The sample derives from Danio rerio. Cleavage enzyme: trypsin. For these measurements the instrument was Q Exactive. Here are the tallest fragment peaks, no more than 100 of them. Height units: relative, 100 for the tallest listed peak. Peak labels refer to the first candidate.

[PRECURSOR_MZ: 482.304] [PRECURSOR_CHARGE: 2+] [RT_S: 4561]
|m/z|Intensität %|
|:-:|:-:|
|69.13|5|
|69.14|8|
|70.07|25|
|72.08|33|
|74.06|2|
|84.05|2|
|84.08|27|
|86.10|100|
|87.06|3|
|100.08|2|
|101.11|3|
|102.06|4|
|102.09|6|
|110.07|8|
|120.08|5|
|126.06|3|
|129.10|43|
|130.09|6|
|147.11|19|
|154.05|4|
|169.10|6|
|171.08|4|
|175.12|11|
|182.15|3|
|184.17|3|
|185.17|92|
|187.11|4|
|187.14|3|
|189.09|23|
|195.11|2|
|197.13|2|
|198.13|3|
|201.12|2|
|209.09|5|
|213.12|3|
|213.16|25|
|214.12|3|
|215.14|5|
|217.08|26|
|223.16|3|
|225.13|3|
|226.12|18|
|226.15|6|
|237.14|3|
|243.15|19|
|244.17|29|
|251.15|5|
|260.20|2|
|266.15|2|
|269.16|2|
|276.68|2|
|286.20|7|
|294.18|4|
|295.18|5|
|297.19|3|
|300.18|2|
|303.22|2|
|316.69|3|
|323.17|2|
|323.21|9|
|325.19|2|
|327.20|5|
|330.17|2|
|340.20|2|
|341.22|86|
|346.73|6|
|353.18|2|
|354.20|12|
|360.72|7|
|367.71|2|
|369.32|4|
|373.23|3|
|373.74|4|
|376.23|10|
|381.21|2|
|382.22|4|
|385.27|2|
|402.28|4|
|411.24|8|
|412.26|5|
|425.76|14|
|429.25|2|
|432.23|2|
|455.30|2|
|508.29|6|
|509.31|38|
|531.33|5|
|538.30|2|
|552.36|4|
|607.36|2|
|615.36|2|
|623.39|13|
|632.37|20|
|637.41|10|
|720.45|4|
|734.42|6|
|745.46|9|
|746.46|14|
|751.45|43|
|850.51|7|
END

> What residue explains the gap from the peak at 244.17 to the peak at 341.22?
Difference 97.05, in line with proline (P) (residue mass 97.05).

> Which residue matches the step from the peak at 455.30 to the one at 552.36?
The gap amounts to 97.06; the matching residue is proline (P) at residue mass 97.05.

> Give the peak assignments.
[(147.11, "y1 +K"), (244.17, "y2 +P"), (341.22, "y3 +P"), (412.26, "y4 +A"), (509.31, "y5 +P"), (637.41, "y6 +K"), (751.45, "y7 +N"), (376.23, "y7^2"), (850.51, "y8 +V"), (425.76, "y8^2"), (213.16, "b2 +LV"), (327.20, "b3 +N"), (455.30, "b4 +K"), (552.36, "b5 +P"), (276.68, "b5^2"), (623.39, "b6 +A"), (720.45, "b7 +P"), (360.72, "b7^2"), (129.10, "y1-H2O"), (130.09, "y1-NH3"), (226.15, "y2-H2O"), (323.21, "y3-H2O"), (734.42, "y7-NH3"), (367.71, "y7-NH3^2"), (185.17, "a2"), (169.10, "int(PA)"), (195.11, "int(PP)"), (214.12, "int(VN)"), (243.15, "int(NK)"), (266.15, "int(PAP)"), (297.19, "int(KPA)"), (340.20, "int(NKP)"), (411.24, "int(NKPA)"), (70.07, "imm P"), (72.08, "imm V"), (84.08, "imm K-NH3"), (86.10, "imm L/I"), (87.06, "imm N"), (101.11, "imm K")]

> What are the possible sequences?
LVNKPAPPK (confidence 99%)
Likely also present: SEITEVKR/2 at m/z 481.27, with y1 175.12, b2 217.08, y2 303.22, b3 330.17, y3 402.28, y4 531.33, y5 632.37, y6 745.46